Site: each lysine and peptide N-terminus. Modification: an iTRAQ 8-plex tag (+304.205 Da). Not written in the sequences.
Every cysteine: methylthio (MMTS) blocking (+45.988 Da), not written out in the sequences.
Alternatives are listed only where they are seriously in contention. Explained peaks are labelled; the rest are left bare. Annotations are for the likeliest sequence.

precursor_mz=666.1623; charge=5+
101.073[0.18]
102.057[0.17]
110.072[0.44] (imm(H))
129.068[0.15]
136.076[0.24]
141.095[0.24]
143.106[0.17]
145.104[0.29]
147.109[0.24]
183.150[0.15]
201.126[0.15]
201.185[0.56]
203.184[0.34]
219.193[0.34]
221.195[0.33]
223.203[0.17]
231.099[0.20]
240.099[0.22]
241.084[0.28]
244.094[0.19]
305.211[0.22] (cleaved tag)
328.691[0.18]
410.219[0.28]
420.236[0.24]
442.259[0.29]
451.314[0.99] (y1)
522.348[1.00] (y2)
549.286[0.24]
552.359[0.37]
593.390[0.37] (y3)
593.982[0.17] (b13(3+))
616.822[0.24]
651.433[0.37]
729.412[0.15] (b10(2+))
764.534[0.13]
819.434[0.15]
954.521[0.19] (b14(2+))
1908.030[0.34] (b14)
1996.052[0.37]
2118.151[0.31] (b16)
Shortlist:
* VTRPQELDLTHQGQPITEEEQAAK [probable, 90%]
Modifications: only the fixed ones; Theoretical neutral mass: 3325.7728 Da; Error: +0.7 ppm; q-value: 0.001; Species: Homo sapiens; Residues the ladder does not order: V1-T10, H11-G13, P15-I16, T17-Q21

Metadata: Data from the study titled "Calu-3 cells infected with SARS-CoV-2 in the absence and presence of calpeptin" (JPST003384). The sample is from Homo sapiens. Recorded for this sample: strain: Calu-3; material: cells. The digest was prepared with trypsin. The mass spectrometer was TripleTOF 5600.